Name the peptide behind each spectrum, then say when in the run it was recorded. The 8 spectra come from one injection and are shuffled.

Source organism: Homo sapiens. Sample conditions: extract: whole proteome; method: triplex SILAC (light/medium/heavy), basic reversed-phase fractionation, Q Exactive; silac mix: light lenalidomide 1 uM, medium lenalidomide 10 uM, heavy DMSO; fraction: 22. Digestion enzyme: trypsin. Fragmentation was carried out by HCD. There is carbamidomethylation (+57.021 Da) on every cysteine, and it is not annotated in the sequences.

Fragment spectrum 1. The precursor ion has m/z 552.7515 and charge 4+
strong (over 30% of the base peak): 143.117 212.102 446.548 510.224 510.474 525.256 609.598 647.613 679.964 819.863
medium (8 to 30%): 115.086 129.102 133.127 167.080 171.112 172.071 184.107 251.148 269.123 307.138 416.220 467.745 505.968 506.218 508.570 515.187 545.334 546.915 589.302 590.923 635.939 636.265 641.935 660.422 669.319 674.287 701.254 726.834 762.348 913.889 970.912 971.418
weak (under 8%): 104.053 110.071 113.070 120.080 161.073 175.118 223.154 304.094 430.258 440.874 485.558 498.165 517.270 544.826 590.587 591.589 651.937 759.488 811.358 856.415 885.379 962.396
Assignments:
mz,ion
104.05,imm M
120.08,imm F
143.12,a2
171.11,b2
172.07,int. NG
175.12,y1
184.11,int. PN-CO
212.10,int. PN
269.12,int. PNG
304.09,int. GMD
416.22,y4
446.55,y11^3
467.75,y8^2
508.57,y13^3
510.22,y18^4
510.47,y18^4 13C
515.19,int. PNGMD
517.27,y5
525.26,y9^2
546.92,y14^3
589.30,y10^2
590.59,y15^3
609.60,y16^3
647.61,y17^3
669.32,y11^2
679.96,y18^3
726.83,y12^2
762.35,y13^2
811.36,y14-NH3^2
819.86,y14^2
885.38,y15^2
913.89,y16^2
962.40,y17-NH3^2
970.91,y17^2
971.42,y17^2 13C
Peptide call: GLPNGMDADCKDFNRTPGSR 99%
RT: 38.7 min

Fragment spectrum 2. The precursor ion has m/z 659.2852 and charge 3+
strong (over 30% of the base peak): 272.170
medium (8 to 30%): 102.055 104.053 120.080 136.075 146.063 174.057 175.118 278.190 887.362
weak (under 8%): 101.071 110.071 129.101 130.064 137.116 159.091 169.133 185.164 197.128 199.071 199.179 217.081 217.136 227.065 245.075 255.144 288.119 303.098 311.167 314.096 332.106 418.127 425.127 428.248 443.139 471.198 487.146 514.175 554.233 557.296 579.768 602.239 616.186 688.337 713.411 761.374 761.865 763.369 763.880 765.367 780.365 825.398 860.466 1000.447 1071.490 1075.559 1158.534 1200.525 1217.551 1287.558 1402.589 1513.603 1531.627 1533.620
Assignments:
mz,ion
102.06,imm E
104.05,imm M
110.07,imm H
120.08,imm F
146.06,a1
174.06,b1
175.12,y1
199.07,int. SE-H2O
217.08,int. SE
227.07,int. ED-H2O
245.08,int. ED
255.14,y2-NH3
272.17,y2
288.12,int. SEA
303.10,b2
314.10,int. EDS-H2O
332.11,int. EDS
418.13,b3
471.20,int. GFEH
487.15,b4-H2O
557.30,y5
579.77,y10^2
616.19,b5-H2O
688.34,y6
825.40,y7
1158.53,y10
Peptide call: (ac)-MEDSEALGFEHMGLDPR 99%
RT: 78.2 min

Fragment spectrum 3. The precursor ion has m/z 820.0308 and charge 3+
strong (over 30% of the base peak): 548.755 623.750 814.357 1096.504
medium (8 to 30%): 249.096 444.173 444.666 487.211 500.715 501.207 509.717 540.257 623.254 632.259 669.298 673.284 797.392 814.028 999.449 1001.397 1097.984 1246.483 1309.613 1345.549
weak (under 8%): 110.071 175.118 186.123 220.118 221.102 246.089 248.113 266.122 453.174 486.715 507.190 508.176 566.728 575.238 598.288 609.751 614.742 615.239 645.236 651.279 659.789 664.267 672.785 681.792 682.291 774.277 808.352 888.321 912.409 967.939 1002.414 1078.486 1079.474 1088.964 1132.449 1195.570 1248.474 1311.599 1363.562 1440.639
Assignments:
mz,ion
110.07,imm H
175.12,y1
246.09,int. MN
248.11,b2-H2O
249.10,b2-NH3
266.12,b2
444.17,b8-H2O^2
444.67,b8-NH3^2
453.17,b8^2
500.72,b9-H2O^2
501.21,b9-NH3^2
507.19,b5-H2O
508.18,b5-NH3
509.72,b9^2
540.26,y4
548.76,y9^2
566.73,b10-NH3^2
575.24,b10^2
598.29,y10^2
623.25,b11-H2O^2
623.75,b11-NH3^2
632.26,b11^2
645.24,b6-NH3
669.30,y5
672.79,b12-H2O^2
673.28,b12-NH3^2
681.79,b12^2
682.29,b12^2 13C
774.28,b7-NH3
797.39,y6
814.03,precursor-H2O^3
814.36,precursor-NH3^3
888.32,b8-NH3
999.45,y8
1001.40,b9-NH3
1078.49,y9-H2O
1079.47,y9-NH3
1096.50,y9
1132.45,b10-NH3
1195.57,y10
1246.48,b11-NH3
1309.61,y11
1345.55,b12-NH3
1440.64,y12
Peptide call: QHSGDHENLMNVPSDKEMFSR 99%
RT: 45.3 min

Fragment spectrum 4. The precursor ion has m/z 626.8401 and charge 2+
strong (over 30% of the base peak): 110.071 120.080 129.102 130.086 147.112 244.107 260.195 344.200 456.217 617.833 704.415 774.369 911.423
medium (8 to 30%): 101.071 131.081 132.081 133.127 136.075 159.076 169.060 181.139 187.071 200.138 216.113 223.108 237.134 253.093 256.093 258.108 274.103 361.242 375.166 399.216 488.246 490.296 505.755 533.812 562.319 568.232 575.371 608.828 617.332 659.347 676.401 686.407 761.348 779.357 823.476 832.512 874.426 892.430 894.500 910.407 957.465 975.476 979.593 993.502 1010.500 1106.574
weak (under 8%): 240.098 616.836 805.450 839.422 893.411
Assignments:
mz,ion
120.08,imm F
129.10,y1-H2O
130.09,y1-NH3
147.11,y1
159.08,a2
169.06,b2-H2O
187.07,b2
256.09,b3-H2O
260.20,y2
274.10,b3
344.20,y6-NH3^2
361.24,y3
488.25,b9-H2O^2
490.30,y8^2
533.81,y9^2
562.32,y10^2
575.37,y5
617.83,precursor-H2O^2
686.41,y6-H2O
704.42,y6
761.35,b7-H2O
779.36,b7
832.51,y7
874.43,b8-H2O
892.43,b8
975.48,b9-H2O
979.59,y8
993.50,b9
1106.57,b10
Peptide call: EGSFKETITLK 99%
RT: 39.6 min

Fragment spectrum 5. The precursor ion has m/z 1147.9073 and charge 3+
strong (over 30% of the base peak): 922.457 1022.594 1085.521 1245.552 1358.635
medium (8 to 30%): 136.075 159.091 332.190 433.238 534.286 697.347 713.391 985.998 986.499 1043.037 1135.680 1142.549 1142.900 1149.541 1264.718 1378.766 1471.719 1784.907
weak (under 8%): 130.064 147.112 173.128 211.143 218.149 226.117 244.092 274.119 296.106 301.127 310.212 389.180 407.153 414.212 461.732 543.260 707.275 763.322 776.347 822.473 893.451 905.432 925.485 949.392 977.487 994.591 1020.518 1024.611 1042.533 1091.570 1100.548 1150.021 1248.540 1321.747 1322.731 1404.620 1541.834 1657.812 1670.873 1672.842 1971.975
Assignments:
mz,ion
136.08,imm Y
147.11,y1
159.09,imm W
173.13,a2
211.14,int. PL
218.15,y2
226.12,int. PQ
244.09,int. NE
274.12,int. LC
301.13,int. NW
310.21,int. PLV
332.19,y3
389.18,int. YPQ
407.15,int. YEN
414.21,int. NWL
433.24,y4
461.73,y8^2
534.29,y5
543.26,y9^2
697.35,y6
713.39,b6
905.43,y8-NH3
922.46,y8
977.49,b17-NH3^2
986.00,b17^2
986.50,b17^2 13C
1022.59,b9
1042.53,b18^2
1043.04,b18^2 13C
1085.52,y9
1135.68,b10
1245.55,y10
1264.72,b11
1321.75,b12
1358.64,y11
1378.77,b13
1471.72,y12
1541.83,b14
1670.87,b15
1784.91,b16
Peptide call: TVLRNEPLVLEGGYENWLLCYPQYTTNAK 99%
RT: 89.9 min

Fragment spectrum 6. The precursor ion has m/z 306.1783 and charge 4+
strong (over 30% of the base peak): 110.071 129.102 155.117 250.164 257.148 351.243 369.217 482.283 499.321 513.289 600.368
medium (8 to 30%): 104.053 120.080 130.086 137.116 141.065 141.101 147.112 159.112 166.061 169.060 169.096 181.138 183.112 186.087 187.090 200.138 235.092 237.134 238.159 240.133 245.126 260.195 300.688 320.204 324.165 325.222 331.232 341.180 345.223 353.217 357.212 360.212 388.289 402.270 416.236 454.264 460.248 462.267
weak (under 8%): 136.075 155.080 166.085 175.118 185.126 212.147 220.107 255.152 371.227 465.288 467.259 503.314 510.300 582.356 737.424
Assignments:
mz,ion
110.07,imm H
129.10,y1-H2O
130.09,y1-NH3
147.11,y1
169.06,b2-NH3
186.09,b2
260.20,y2
300.69,y5^2
324.17,int. SVH
341.18,int. PDK
357.21,int. DKL
360.21,y6-H2O^2
369.22,y6^2
388.29,y3
454.26,int. PDKL
462.27,y8^2
467.26,b5-H2O
503.31,y4
510.30,y9-NH3^2
582.36,y5-H2O
600.37,y5
737.42,y6
Peptide call: ANISVHPDKLK 99%
RT: 24.4 min

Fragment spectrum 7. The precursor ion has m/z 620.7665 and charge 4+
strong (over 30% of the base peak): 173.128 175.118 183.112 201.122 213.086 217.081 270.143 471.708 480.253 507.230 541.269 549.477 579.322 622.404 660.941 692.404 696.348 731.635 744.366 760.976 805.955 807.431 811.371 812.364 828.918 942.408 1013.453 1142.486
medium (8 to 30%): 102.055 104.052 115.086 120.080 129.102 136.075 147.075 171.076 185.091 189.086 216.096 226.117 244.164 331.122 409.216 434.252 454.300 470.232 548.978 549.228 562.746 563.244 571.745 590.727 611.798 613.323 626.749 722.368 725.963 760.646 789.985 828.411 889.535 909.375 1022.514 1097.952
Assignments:
mz,ion
102.06,imm E
104.05,imm M
120.08,imm F
136.08,imm Y
173.13,a2
175.12,y1
183.11,b2-H2O
185.09,int. SP
201.12,b2
213.09,int. PD
270.14,b3-H2O
434.25,y3
471.71,y7^2
507.23,y8^2
548.98,y18^4
549.23,y18^4 13C
549.48,y18^4 13C2
562.75,y9-H2O^2
563.24,y9-H2O^2 13C
571.75,y9^2
660.94,y16^3
696.35,y5
731.64,y18^3
760.65,y19^3
760.98,y19^3 13C
811.37,y6
909.38,y15^2
942.41,y7
1013.45,y8
1142.49,y9
Peptide call: ISSPDYKDCNSAEAMDDFMKR 99%
RT: 52.6 min

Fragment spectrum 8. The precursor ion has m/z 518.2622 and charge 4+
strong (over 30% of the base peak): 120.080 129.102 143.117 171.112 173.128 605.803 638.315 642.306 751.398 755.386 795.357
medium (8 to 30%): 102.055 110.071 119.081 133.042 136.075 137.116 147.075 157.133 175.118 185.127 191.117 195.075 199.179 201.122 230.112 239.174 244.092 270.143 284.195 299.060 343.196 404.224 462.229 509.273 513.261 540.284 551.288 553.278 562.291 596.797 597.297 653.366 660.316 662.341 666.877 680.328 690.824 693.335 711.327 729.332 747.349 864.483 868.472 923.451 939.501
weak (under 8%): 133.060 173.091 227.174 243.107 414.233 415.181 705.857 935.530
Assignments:
mz,ion
102.06,imm E
120.08,imm F
175.12,y1
404.22,y3
462.23,y7^2
551.29,y4
553.28,y9-H2O^2
562.29,y9^2
596.80,y10-H2O^2
597.30,y10-NH3^2
605.80,y10^2
642.31,b6-H2O
660.32,b6
662.34,y11^2
680.33,y5
705.86,y12^2
729.33,b7-H2O
747.35,b7
795.36,y6
923.45,y7
Peptide call: VKEESSSISSLKDEFTQR 99%
RT: 47.7 min